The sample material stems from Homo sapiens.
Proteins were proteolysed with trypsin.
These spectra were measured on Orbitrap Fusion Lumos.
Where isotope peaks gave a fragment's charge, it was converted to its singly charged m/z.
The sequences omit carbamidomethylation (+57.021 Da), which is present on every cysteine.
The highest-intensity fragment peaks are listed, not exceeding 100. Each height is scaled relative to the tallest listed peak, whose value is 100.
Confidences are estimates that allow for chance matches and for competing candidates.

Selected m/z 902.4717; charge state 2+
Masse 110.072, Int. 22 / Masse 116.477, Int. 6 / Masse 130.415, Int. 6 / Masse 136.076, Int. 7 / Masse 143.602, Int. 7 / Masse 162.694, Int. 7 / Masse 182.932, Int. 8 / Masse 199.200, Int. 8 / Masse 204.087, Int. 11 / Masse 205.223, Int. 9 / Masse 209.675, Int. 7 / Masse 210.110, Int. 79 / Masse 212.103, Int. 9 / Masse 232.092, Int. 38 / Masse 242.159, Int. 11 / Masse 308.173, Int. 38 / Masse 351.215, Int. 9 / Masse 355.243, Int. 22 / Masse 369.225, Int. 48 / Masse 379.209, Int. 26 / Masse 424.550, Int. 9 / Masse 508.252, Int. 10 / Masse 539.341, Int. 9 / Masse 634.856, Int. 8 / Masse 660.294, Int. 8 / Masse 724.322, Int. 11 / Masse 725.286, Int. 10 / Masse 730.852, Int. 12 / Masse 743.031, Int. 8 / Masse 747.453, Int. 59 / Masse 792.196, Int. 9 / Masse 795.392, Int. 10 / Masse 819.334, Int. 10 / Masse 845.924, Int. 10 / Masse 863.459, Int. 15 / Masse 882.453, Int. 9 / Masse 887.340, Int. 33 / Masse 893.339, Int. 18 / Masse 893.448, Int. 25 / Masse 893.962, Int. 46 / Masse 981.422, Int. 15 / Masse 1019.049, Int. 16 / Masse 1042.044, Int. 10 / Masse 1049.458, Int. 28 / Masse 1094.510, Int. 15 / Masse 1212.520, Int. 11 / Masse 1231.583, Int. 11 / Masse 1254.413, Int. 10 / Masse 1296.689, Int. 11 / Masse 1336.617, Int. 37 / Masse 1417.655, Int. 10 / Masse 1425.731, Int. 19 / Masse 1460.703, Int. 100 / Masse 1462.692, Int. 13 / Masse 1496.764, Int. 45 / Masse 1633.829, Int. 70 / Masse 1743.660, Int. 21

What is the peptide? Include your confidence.
LGHAETDEQLQNIISK[Label:13C(6)15N(2)] [0.99]

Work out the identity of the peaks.
110.072 -> imm(H); 242.159 -> y2; 308.173 -> b3; 351.215 -> a4; 355.243 -> y3; 379.209 -> b4; 508.252 -> b5; 660.294 -> b12-NH3²⁺; 724.322 -> b7; 845.924 -> y15²⁺; 893.962 -> precursor-NH3²⁺; 981.422 -> b9; 1094.510 -> b10; 1296.689 -> y11; 1336.617 -> b12; 1425.731 -> y12; 1496.764 -> y13; 1633.829 -> y14

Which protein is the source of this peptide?
Proteasome adapter and scaffold protein ECM29 (ECPAS, Q5VYK3), residues 23 to 38.

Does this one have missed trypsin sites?
No site was missed.

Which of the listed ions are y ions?
y2, y3, y11, y12, y13, y14 and y15.

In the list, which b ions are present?
b3, b4, b5, b7, b9, b10 and b12.